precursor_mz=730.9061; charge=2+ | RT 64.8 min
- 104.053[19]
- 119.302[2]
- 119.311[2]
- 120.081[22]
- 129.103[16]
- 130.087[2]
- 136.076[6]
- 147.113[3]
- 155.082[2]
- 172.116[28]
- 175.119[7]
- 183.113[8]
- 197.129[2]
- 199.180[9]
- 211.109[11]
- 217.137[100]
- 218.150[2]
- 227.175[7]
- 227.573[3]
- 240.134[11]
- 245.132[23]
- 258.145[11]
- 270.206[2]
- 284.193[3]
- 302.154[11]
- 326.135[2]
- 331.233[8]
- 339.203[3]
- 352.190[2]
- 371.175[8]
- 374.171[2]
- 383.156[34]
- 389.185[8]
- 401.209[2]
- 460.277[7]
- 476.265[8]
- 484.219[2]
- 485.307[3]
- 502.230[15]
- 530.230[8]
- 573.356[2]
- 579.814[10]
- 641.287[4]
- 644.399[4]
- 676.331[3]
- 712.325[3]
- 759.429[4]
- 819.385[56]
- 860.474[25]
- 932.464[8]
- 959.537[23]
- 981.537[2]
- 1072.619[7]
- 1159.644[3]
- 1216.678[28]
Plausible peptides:
  MIGSLVTDALELAK: 0.99
Chemical formula: C64H113N15O21S
Share of listed intensity explained: 54%
Backbone bonds with an ion: 12 of 13
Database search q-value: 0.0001
Source protein: Serine acetyltransferase (MXAN_7449, Q1CVL9)
Taxon: Myxococcus xanthus
Neutral mass: 1459.798 Da
Residues the ladder does not order: M1-I2
Labelled peaks: 147.113 y1 | 218.150 y2 | 331.233 y3 | 460.277 y4 | 573.356 y5 | 644.399 y6 | 759.429 y7 | 860.474 y8 | 959.537 y9 | 1072.619 y10 | 1159.644 y11 | 1216.678 y12 | 245.132 b2 | 302.154 b3 | 389.185 b4 | 129.103 y1-H2O | 130.087 y1-NH3 | 371.175 b4-H2O | 217.137 a2 | 240.134 int. IGS-H2O | 258.145 int. IGS | 104.053 imm(M)

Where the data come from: The sample was obtained from Myxococcus xanthus DK 1622. Sample conditions: strain: DK1622 derivative. Enzymatic digestion was performed using trypsin. The mass spectrometer used for acquisition was Q Exactive.